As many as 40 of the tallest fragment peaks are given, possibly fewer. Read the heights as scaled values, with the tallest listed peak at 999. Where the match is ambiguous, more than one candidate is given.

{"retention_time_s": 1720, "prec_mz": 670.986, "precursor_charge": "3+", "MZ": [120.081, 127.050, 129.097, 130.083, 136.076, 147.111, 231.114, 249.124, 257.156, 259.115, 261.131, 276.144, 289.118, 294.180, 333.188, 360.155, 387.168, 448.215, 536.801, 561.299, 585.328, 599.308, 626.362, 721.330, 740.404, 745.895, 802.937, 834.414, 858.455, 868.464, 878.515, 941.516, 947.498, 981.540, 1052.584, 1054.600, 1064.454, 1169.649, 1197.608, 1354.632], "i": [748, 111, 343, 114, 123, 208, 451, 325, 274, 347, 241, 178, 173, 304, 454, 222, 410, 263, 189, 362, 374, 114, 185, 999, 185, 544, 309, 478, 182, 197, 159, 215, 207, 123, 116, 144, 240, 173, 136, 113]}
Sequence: NLNEK[Carboxymethyl]DYELLC[Carbamidomethyl]LDGTR
Match probability: 35%
Alternatives: something else, probability 65%
Measured neutral mass: 2009.936 Da
Annotated peaks: y3 333.188; y4 448.215; y5 561.299; y6 721.330; y7 834.414; y8 947.498; y11 1354.632; b8 1064.454; Imm-Y 136.076

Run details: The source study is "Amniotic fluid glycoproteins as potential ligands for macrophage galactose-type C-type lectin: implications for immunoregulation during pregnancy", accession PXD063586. The sample under study is from Homo sapiens. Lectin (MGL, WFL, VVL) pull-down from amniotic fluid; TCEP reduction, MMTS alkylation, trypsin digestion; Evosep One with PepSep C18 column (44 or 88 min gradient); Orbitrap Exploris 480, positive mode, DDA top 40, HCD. Conditions of this sample: material: amniotic fluid. The peptides result from digestion with trypsin. Instrument of acquisition: Orbitrap Exploris 480.